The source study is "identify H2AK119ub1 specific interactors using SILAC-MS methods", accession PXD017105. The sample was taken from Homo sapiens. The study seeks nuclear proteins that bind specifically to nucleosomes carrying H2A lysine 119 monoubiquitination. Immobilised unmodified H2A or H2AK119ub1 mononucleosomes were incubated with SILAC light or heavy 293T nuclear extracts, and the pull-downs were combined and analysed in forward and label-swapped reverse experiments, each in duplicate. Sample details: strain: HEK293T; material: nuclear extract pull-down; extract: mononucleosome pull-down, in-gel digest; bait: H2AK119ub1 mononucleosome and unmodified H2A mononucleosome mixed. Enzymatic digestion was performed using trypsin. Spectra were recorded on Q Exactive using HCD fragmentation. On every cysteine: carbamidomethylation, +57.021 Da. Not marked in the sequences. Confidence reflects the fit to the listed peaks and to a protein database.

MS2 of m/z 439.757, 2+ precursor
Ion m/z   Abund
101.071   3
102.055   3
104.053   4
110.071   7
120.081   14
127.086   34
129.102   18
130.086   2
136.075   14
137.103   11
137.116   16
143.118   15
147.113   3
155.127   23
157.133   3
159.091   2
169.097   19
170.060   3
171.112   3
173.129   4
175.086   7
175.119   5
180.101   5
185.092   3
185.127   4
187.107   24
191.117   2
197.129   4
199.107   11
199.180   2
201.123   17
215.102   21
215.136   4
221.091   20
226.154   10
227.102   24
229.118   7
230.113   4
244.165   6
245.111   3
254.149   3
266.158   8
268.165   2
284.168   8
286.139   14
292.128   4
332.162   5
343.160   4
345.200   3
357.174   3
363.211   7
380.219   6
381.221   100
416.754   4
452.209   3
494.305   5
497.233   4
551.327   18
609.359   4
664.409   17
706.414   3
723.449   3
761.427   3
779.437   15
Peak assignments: 102.055 -> imm E; 137.116 -> y1-H2O+; 155.127 -> y1+; 187.107 -> a2+; 215.102 -> b2+; 266.158 -> y2-H2O+; 268.165 -> int(GLP); 284.168 -> y2+; 286.139 -> int(DLG); 363.211 -> y3-H2O+; 381.221 -> y3+; 494.305 -> y4+; 551.327 -> y5+; 664.409 -> y6+; 761.427 -> y7-H2O+; 779.437 -> y7+
Plausible peptides: {"VDLGLPEK[+8.0142]": 0.99}
Calculated monoisotopic mass: 877.5000 Da | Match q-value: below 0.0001 | Protein's organism: Homo sapiens | Measured neutral mass: 877.499 Da